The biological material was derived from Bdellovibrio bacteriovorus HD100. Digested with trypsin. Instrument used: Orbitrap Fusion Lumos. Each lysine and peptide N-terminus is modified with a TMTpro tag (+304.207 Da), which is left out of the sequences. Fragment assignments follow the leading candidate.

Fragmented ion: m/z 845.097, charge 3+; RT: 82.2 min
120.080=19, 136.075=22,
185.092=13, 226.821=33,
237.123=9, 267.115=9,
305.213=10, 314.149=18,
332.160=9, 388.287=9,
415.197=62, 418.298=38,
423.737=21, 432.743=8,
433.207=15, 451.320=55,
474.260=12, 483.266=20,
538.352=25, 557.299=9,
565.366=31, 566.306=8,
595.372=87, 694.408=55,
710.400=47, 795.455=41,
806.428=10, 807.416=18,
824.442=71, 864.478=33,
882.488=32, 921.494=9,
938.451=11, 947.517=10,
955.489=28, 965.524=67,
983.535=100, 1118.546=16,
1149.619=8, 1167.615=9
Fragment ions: y1 at 451.320, y2 at 538.352, y3 at 595.372, y4 at 710.400, y5 at 824.442, y6 at 955.489, y7 at 1118.546, b1 at 418.298, b2 at 565.366, b3 at 694.408, b4 at 795.455, b5 at 882.488, b6 at 983.535, b8 at 1167.615, y5-H2O at 806.428, y5-NH3 at 807.416, y6-NH3 at 938.451, b5-H2O at 864.478, b6-H2O at 965.524, b8-H2O at 1149.619, int(PS) at 185.092, int(PSF-H2O) at 314.149, int(PSF) at 332.160, int(TPSF) at 433.207, imm(F) at 120.080, imm(Y) at 136.075, whole tag at 305.213
Best match: LFETSTPSFTYMNDGSK, confident
Calculated monoisotopic mass: 2532.2703 Da
Explained intensity: 80%
Source protein: diphosphomevalonate decarboxylase (Bd1629, Q6MMJ9)
Protein positions: 247-263
Observed mass: 2532.269 Da